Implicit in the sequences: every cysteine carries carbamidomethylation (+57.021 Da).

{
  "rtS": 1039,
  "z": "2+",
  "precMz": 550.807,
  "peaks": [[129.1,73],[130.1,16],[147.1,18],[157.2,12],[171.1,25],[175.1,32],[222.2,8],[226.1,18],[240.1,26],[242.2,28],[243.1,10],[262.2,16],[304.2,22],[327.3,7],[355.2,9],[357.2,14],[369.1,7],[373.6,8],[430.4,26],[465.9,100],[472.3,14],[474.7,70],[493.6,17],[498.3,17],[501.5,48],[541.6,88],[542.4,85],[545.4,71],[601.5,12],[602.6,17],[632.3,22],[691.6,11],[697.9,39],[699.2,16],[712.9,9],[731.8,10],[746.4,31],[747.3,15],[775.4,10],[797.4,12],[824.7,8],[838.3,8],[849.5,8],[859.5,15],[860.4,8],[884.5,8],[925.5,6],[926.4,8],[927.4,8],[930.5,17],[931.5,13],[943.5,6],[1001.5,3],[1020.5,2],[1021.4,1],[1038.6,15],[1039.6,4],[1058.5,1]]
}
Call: VAALNKAEER - 99%
Modified residues: none | Molecular formula: C46H81N15O16 | Share of listed intensity explained: 45% | From protein: Liprin-alpha-3 (Ppfia3, P60469) | Location: 382-391 | Species: Mus musculus | Neutral mass: 1099.599 Da | Residues whose order the peaks leave open: K6-E8
Annotation: 157.2 = y1-H2O | 171.1 = b2 | 175.1 = y1 | 242.2 = b3 | 304.2 = y2 | 327.3 = a4 | 355.2 = b4 | 373.6 = y6 2+ | 430.4 = y7 2+ | 465.9 = y8 2+ | 501.5 = y9 2+ | 541.6 = parent-H2O 2+ | 632.3 = y5 | 746.4 = y6 | 747.3 = y6 13C | 797.4 = b8 | 859.5 = y7 | 860.4 = y7 13C | 926.4 = b9 | 930.5 = y8 | 931.5 = y8 13C | 1001.5 = y9

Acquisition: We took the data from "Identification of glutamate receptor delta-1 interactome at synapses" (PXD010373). Sample source (organism): Mus musculus. Sample conditions: strain: Swiss; material: brain synaptic membrane fraction; time: postnatal day 15; extract: immunoprecipitation, on-bead tryptic digest. The peptides come from proteins digested with trypsin. Fragmentation was carried out by HCD, with Orbitrap Fusion Lumos as the instrument. Fragments were measured at unit resolution, so match them within 0.5 m/z.